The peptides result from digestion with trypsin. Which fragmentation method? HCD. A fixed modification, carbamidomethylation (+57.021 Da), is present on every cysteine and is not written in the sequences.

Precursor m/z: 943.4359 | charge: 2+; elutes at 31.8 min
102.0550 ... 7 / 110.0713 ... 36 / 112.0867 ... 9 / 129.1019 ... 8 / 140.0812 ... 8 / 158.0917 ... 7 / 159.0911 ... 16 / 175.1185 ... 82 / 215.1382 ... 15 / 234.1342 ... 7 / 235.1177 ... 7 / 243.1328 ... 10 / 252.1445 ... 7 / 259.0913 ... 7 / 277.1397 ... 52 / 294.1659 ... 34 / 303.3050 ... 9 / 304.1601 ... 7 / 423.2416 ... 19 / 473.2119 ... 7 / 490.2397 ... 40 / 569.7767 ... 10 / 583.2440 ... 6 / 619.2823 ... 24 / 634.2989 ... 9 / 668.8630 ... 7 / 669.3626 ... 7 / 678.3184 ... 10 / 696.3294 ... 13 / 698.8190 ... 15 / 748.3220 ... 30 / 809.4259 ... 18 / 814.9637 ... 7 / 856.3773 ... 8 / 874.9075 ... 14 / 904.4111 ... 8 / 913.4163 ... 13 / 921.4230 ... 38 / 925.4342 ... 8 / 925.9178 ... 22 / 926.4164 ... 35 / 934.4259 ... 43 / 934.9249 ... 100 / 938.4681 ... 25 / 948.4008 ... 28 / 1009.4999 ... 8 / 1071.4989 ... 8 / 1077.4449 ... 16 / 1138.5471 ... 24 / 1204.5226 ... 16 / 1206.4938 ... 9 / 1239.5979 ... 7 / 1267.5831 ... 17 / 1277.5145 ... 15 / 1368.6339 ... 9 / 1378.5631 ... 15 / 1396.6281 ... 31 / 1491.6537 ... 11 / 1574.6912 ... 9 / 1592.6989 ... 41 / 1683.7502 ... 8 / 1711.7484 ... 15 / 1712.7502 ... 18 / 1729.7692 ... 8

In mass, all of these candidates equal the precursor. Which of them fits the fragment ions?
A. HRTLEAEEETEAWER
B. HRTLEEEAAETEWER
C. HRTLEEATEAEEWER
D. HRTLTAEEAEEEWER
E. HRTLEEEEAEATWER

Option: D; peptide: HRTLTAEEAEEEWER.

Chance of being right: 99%
Identified fragments: imm. E = 102.0550; imm. H = 110.0713; imm. R-NH3 = 112.0867; y1-NH3 = 158.0917; imm. W = 159.0911; y1 = 175.1185; int(TL) = 215.1382; int(EE) = 259.0913; b2-NH3 = 277.1397; b2 = 294.1659; y2 = 304.1601; y3-NH3 = 473.2119; y3 = 490.2397; b10(2+) = 569.7767; y4 = 619.2823; b11(2+) = 634.2989; b12(2+) = 698.8190; y5 = 748.3220; b7 = 809.4259; b14(2+) = 856.3773; y14(2+) = 874.9075; prec-H2O(2+) = 934.4259; prec-NH3(2+) = 934.9249; b8 = 938.4681; y7 = 948.4008; b9 = 1009.4999; y8 = 1077.4449; b10 = 1138.5471; y9 = 1206.4938; a11 = 1239.5979; b11 = 1267.5831; y10 = 1277.5145; a12 = 1368.6339; y11 = 1378.5631; b12 = 1396.6281; y12 = 1491.6537; y13-H2O = 1574.6912; y13 = 1592.6989; a14 = 1683.7502; b14 = 1711.7484; b14 M+1 = 1712.7502